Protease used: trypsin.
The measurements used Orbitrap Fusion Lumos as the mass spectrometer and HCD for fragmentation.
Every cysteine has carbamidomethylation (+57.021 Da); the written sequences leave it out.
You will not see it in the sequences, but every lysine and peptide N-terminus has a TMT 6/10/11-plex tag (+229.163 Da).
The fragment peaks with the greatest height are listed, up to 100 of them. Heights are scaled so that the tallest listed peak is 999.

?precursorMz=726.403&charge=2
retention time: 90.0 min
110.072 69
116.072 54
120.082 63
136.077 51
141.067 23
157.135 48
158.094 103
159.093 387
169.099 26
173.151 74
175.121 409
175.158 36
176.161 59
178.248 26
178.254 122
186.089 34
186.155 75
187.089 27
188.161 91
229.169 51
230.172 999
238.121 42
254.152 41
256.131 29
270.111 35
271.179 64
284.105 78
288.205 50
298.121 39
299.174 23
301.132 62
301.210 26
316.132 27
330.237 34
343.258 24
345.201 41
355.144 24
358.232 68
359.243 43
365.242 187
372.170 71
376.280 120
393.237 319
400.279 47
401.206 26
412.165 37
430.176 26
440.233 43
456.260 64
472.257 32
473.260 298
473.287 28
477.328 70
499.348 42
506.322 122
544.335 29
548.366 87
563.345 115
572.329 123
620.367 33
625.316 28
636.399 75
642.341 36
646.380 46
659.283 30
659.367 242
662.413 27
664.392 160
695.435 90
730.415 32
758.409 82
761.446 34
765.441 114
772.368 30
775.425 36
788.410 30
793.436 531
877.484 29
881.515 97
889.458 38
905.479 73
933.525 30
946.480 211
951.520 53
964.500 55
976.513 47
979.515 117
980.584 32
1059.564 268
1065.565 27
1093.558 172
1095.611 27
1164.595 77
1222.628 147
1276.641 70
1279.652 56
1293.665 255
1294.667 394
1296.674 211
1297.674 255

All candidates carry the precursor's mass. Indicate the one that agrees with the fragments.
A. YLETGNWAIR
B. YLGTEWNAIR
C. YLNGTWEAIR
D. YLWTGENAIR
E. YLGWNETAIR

B, peptide YLGTEWNAIR.

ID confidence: 99%
Assigned peaks: immonium Y at 136.077; y1-NH3 at 158.094; immonium W at 159.093; y1 at 175.121; tag ion at 230.172; y2-NH3 at 271.179; y2 at 288.205; NAI internal at 299.174; y3 at 359.243; a1 at 365.242; WNA internal at 372.170; b1 at 393.237; LGTE internal at 401.206; EWN-H2O internal at 412.165; EWN internal at 430.176; y4-NH3 at 456.260; y4 at 473.287; b2 at 506.322; b3 at 563.345; a4 at 636.399; y5-NH3 at 642.341; b4-H2O at 646.380; y5 at 659.367; b4 at 664.392; a5 at 765.441; b5-H2O at 775.425; y6 at 788.410; b5 at 793.436; y7 at 889.458; y8 at 946.480; a6 at 951.520; b6 at 979.515; y9 at 1059.564; a7 at 1065.565; b7 at 1093.558; b8 at 1164.595
Probable second peptide in the scan: QDVWFATK, charge 2, m/z 726.92; its peaks: y1 at 376.280; b2 at 473.260; y2 at 477.328; y3 at 548.366; b3 at 572.329; y4 at 695.435; b4 at 758.409; y5 at 881.515; b5 at 905.479; b6 at 976.513; y6 at 980.584; y7 at 1095.611